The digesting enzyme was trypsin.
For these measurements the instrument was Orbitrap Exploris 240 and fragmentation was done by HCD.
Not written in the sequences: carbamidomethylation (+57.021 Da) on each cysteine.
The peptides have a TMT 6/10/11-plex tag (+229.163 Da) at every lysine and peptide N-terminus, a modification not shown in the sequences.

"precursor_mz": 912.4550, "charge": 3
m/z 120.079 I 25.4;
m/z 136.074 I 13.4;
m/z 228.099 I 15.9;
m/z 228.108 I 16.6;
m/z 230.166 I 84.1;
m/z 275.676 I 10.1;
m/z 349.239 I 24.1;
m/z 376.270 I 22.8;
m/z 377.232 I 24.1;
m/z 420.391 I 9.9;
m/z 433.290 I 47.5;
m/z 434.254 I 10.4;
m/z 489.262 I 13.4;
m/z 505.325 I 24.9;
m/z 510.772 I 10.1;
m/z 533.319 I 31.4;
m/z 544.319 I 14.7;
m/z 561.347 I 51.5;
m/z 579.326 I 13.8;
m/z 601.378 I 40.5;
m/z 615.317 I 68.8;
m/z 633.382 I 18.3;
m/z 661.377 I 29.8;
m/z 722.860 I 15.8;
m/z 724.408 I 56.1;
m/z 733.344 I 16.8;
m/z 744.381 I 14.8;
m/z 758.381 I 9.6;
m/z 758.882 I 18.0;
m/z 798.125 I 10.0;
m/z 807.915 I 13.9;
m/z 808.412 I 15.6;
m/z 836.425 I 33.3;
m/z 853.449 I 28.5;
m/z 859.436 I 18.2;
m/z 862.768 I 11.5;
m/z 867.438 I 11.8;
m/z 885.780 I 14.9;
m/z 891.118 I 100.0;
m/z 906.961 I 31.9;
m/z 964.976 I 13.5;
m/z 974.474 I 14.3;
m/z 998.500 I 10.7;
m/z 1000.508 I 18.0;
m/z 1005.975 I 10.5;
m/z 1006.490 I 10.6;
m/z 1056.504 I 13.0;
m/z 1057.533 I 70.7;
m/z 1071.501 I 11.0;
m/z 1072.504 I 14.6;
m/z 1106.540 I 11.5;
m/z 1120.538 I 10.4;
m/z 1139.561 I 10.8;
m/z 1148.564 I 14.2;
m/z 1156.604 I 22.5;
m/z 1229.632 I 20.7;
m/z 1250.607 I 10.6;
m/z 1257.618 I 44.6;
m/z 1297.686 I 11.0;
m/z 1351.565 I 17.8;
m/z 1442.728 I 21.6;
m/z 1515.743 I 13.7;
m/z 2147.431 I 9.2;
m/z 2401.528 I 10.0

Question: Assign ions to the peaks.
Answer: {"376.270": "y1", "433.290": "y2", "561.347": "y3", "724.408": "y4", "853.449": "y5", "1000.508": "y6", "1057.533": "y7", "1156.604": "y8", "1442.728": "y11", "906.961": "y14++", "377.232": "b1", "434.254": "b2", "533.319": "b3", "661.377": "b4", "808.412": "b5", "544.319": "y3-NH3", "836.425": "y5-NH3", "859.436": "b6-CH4SO", "1229.632": "b9-CH4SO", "1515.743": "b12-CH4SO", "349.239": "a1", "505.325": "a3", "633.382": "a4", "891.118": "precursor-CH4SO+++", "120.079": "F immonium", "136.074": "Y immonium", "230.166": "tag ion"}

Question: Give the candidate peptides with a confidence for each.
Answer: FGVQM(+15.99)DRVDQSAVGFEYQGK (99%)

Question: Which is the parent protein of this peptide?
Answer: Src substrate cortactin (Cttn, Q60598), residues 125 to 144.

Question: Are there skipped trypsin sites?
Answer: Missed cleavages: 1; C-terminal to R7.

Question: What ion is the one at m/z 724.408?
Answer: Peak m/z 724.408 -> y4: the last 4 residues (YQGK), charge 1+.

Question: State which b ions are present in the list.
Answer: b1, b2, b3, b4 and b5.